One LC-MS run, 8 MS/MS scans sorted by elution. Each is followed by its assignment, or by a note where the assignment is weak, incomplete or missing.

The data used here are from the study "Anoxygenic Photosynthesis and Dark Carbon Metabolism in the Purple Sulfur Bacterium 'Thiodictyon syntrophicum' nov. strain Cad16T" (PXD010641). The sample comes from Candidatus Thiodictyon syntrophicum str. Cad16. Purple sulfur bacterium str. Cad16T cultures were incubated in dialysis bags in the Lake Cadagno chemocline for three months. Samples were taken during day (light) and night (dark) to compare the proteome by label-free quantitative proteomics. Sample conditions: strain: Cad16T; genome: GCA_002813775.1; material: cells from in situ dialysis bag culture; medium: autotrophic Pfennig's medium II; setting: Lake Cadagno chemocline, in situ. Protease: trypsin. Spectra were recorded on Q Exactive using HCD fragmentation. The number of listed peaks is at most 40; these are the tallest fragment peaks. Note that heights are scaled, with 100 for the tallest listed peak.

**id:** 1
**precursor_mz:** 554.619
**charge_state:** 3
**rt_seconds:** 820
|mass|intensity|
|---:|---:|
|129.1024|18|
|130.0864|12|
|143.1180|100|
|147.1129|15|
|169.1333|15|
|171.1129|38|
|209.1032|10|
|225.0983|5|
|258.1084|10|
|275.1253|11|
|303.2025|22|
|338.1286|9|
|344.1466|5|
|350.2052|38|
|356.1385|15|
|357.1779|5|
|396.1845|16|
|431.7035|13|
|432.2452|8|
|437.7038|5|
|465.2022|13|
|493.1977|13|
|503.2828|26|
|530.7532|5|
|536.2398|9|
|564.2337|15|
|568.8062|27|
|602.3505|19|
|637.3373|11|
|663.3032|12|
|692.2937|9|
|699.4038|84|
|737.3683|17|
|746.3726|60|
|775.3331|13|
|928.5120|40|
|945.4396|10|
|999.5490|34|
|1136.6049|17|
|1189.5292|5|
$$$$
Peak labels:
y1+ 147.1129
y3+ 303.2025
y4+ 432.2452
y5+ 503.2828
y6+ 602.3505
y7+ 699.4038
y7++ 350.2052
y10+ 928.5120
y11+ 999.5490
y12+ 1136.6049
y12++ 568.8062
y13++ 637.3373
y15++ 746.3726
b2+ 171.1129
b6+ 663.3032
b8++ 396.1845
b9++ 431.7035
b11++ 530.7532
y1-H2O+ 129.1024
y1-NH3+ 130.0864
y15-H2O++ 737.3683
b10-H2O+ 945.4396
a2+ 143.1180
int HA 209.1032
int SH 225.0983
int AEG 258.1084
int HH 275.1253
int MSH-H2O 338.1286
int MSH 356.1385
int VAEG 357.1779
int MSHH 493.1977
Sequence: AVMSHHAGATPVAEGVK (0.99)

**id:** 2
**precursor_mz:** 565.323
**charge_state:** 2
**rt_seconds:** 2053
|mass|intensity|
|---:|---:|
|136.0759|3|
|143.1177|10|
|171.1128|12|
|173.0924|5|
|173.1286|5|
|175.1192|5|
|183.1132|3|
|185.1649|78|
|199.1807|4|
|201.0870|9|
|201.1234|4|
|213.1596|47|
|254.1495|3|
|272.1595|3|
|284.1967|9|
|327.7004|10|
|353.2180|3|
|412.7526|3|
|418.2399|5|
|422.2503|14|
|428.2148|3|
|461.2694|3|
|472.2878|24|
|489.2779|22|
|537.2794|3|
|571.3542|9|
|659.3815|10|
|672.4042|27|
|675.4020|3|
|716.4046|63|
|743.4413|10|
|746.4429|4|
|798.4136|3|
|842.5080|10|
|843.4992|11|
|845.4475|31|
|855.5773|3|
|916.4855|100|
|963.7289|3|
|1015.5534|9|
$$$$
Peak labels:
y1+ 175.1192
y4+ 418.2399
y5+ 489.2779
y7+ 659.3815
y8+ 716.4046
y9+ 845.4475
y10+ 916.4855
y11+ 1015.5534
b2+ 213.1596
b3+ 284.1967
a2+ 185.1649
int VA-CO 143.1177
int VA 171.1128
int AE-CO 173.0924
int AE 201.0870
int IAS-H2O 254.1495
int IAS 272.1595
Sequence: IVAEGGIASGVR as its M+1 isotope (0.99)

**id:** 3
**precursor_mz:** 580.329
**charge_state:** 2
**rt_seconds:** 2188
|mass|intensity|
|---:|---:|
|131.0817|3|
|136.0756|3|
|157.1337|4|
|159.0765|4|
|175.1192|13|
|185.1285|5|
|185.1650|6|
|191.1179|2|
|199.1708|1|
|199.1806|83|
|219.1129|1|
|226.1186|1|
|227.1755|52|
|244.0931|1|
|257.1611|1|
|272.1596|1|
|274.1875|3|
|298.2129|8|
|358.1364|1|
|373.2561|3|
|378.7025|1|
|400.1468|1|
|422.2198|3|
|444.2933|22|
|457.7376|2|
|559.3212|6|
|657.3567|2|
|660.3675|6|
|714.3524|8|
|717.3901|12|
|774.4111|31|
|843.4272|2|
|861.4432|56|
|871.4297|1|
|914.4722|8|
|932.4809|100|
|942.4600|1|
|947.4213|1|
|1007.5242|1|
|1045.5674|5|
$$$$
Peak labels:
y1+ 175.1192
y2+ 274.1875
y3+ 373.2561
y4+ 444.2933
y5+ 559.3212
y6+ 660.3675
y7+ 717.3901
y8+ 774.4111
y9+ 861.4432
y10+ 932.4809
y11+ 1045.5674
b2+ 227.1755
b3+ 298.2129
y2-NH3+ 257.1611
y8-H2O++ 378.7025
y9-H2O+ 843.4272
y9-H2O++ 422.2198
y10-H2O+ 914.4722
y10-H2O++ 457.7376
a2+ 199.1806
int AS-CO 131.0817
int LA-CO 157.1337
int AS 159.0765
int LA 185.1285
int LAS 272.1596
Sequence: LLASGGTDAVVR as its M+1 isotope (0.99)

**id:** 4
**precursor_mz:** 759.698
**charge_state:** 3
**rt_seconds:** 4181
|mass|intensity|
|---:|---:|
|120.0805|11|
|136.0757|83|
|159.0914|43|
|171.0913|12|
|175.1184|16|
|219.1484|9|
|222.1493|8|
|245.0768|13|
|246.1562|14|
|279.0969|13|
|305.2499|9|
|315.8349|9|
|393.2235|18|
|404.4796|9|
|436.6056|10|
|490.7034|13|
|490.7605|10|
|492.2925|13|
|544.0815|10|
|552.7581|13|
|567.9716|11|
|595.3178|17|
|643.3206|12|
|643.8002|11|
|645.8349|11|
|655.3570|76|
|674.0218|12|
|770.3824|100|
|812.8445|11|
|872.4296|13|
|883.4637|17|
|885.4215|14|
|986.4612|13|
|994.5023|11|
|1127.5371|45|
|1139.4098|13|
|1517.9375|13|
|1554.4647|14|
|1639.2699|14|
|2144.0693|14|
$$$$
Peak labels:
y1+ 175.1184
y2+ 246.1562
y3+ 393.2235
y4+ 492.2925
y5+ 655.3570
y6+ 770.3824
y7+ 883.4637
y9+ 1127.5371
b6+ 595.3178
b8+ 872.4296
b9+ 986.4612
y8-H2O+ 994.5023
int DE 245.0768
int YD 279.0969
imm F 120.0805
imm Y 136.0757
Sequence: ISTHGVYNNYDEIDYVFAR as its M+1 isotope (0.90)

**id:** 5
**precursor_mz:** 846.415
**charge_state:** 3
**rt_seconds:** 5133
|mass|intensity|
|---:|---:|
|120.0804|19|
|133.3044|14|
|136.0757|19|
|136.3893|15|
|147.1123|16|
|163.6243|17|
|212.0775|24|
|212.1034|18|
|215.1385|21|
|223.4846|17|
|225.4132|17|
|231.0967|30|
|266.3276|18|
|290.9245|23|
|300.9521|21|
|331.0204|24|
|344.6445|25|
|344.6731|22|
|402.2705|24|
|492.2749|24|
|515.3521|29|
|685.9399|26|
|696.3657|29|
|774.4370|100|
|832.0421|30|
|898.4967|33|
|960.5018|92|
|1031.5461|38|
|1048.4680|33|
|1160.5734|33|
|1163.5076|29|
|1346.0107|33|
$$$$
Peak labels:
y1+ 147.1123
y4+ 402.2705
y5+ 515.3521
y8+ 774.4370
y10+ 960.5018
y11+ 1031.5461
y12+ 1160.5734
b10+ 1048.4680
int IT 215.1385
int TE 231.0967
Sequence: LATGEWTGTMNITEADAGSDLAAIK as its M+1 isotope (0.85)

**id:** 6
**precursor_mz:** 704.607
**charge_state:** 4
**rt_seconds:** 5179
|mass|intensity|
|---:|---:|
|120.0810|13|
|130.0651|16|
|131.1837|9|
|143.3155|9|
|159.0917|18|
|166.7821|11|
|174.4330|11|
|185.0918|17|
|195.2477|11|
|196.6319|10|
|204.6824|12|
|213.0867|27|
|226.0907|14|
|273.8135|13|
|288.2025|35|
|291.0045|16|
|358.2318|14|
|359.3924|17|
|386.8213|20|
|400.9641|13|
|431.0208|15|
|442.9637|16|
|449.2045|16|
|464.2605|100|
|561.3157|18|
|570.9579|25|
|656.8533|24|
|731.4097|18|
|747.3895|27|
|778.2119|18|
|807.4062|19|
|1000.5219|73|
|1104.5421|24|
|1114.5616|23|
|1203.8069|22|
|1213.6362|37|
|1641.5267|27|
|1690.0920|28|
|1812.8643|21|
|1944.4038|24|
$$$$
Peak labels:
y2+ 288.2025
y8+ 1000.5219
y9+ 1114.5616
y10+ 1213.6362
y11++ 656.8533
y13++ 807.4062
y14+++ 570.9579
b5+ 464.2605
b6+ 561.3157
b7+ 747.3895
b10+ 1104.5421
int PD-CO 185.0918
int PD 213.0867
imm F 120.0810
imm W 159.0917
Sequence: GAVHVPWIDEPDWVVNPHFTTEIR as its M+1 isotope (0.90)

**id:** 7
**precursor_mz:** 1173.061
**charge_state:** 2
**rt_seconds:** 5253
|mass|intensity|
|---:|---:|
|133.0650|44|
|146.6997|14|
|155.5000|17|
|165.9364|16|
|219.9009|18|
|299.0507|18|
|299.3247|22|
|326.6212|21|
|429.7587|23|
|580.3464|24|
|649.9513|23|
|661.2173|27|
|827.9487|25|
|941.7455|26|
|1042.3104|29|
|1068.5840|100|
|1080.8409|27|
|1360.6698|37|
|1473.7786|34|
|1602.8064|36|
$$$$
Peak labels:
y11+ 1068.5840
y13+ 1360.6698
y14+ 1473.7786
y15+ 1602.8064
Sequence: TGFAYSDELEYPALAQAAEAAR as its M+1 isotope (0.60)

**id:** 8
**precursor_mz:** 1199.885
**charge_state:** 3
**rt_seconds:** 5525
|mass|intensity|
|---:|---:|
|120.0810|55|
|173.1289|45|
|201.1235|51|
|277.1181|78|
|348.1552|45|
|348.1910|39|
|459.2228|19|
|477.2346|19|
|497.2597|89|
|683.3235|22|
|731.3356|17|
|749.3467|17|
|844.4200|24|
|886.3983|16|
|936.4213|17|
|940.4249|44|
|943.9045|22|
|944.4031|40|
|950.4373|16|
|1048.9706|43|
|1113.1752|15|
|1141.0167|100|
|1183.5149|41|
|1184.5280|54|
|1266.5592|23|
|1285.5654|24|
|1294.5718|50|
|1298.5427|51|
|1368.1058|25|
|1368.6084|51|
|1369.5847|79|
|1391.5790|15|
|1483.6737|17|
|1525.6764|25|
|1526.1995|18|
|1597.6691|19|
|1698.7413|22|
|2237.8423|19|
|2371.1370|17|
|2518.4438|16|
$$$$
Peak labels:
y4+ 497.2597
y6+ 683.3235
y8+ 940.4249
y10+ 1183.5149
y11+ 1298.5427
y12+ 1369.5847
y15+ 1698.7413
y17++ 943.9045
y19++ 1048.9706
y21++ 1141.0167
y22++ 1184.5280
y24++ 1294.5718
y25++ 1368.1058
b2+ 201.1235
b3+ 348.1910
b4+ 477.2346
b8+ 749.3467
y24-H2O++ 1285.5654
b4-H2O+ 459.2228
b8-H2O+ 731.3356
b9-H2O+ 844.4200
a2+ 173.1289
int FE 277.1181
int FEA 348.1552
imm F 120.0810
y17++ iso1 944.4031
y25++ iso1 1368.6084
Sequence: SLFEAGGSLFGYSPSPLGMTDIADQDEQADHNAR as its M+1 isotope (0.99)